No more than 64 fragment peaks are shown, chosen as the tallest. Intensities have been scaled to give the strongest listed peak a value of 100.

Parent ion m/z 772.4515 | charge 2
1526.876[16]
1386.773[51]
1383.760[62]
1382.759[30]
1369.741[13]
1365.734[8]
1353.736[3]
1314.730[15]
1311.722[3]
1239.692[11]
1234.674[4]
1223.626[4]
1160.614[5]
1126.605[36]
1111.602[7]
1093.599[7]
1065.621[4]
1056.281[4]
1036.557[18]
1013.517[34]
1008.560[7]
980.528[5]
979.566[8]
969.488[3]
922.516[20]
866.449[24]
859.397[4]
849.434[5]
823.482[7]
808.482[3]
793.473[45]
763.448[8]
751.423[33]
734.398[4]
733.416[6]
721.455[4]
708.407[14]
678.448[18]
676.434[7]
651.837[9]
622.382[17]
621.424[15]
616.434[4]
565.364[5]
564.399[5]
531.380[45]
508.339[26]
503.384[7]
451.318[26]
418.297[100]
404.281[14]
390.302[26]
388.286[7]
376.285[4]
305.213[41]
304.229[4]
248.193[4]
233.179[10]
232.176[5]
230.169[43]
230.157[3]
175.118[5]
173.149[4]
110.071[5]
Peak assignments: 451.318 y1 +K(+304.21), 508.339 y2 +G, 622.382 y3 +N, 751.423 y4 +E, 866.449 y5 +D, 1013.517 y6 +F, 1126.605 y7 +I, 418.297 b1 +(+304.21)-L, 531.380 b2 +I, 678.448 b3 +F, 793.473 b4 +D, 922.516 b5 +E, 1036.557 b6 +N, 733.416 y4-H2O, 734.398 y4-NH3, 390.302 a1, 503.384 a2, 1008.560 a6, 763.448 p-H2O^2, 305.213 whole tag
Suggested sequence: (+304.21)-LIFDENGK(+304.21)
Confidence: 99%
Matched intensity: 54%; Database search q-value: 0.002; Protein: Translation initiation factor IF-2, mitochondrial (Mtif2, Q91YJ5); Location: 398-405; Taxon: Mus musculus

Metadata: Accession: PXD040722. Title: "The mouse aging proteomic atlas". Origin (species): Mus musculus. enzyme=trypsin. The peptides were measured on Orbitrap Fusion Lumos.